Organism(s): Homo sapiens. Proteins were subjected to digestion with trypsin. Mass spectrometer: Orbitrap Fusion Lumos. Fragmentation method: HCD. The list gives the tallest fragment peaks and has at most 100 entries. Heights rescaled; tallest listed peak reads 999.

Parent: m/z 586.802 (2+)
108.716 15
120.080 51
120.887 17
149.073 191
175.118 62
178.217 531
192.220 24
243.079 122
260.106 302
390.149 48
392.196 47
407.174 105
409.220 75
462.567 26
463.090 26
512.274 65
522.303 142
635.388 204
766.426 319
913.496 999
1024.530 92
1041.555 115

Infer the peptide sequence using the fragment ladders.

The precursor, m/z 586.802 with charge state 2+, has neutral mass 1171.589 Da.

y series (read from the C-terminus; start 19.018, water plus a proton):
y1 175.118: +156.100 = R
y3 409.220: +234.102 = maybe A + Y, or F + S, or H + P; order not shown
y4 522.303: +113.083 = L/I
y5 635.388: +113.085 = L/I
y6 766.426: +131.038 = M
y7 913.496: +147.070 = F
y8 1041.555: +128.059 = Q
Between the last y ion and the whole peptide (MH+): 131.04 = M

For the b series, read from the N-terminus and start from a proton (1.007):
b2 260.106: +259.099 = maybe C(+57.02) + V, or M + Q; order not shown
b3 407.174: +147.068 = F

Combined: MQFMLL[gap 234.102]R. These steps give only the mass of each gap. Read L as L or I.

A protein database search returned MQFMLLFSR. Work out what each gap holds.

The gap of 234.102 is FS, calculated 234.100.
Total: 1171.588 Da calculated, 1171.589 Da from the precursor.

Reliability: confident, 99%
Fragment ions: {"imm(F)": 120.080, "y1": 175.118, "b2-NH3": 243.079, "b2": 260.106, "b3-NH3": 390.149, "y3-NH3": 392.196, "b3": 407.174, "y3": 409.220, "y8-H2O²⁺": 512.274, "y4": 522.303, "y5": 635.388, "y6": 766.426, "y7": 913.496, "y8-NH3": 1024.530, "y8": 1041.555}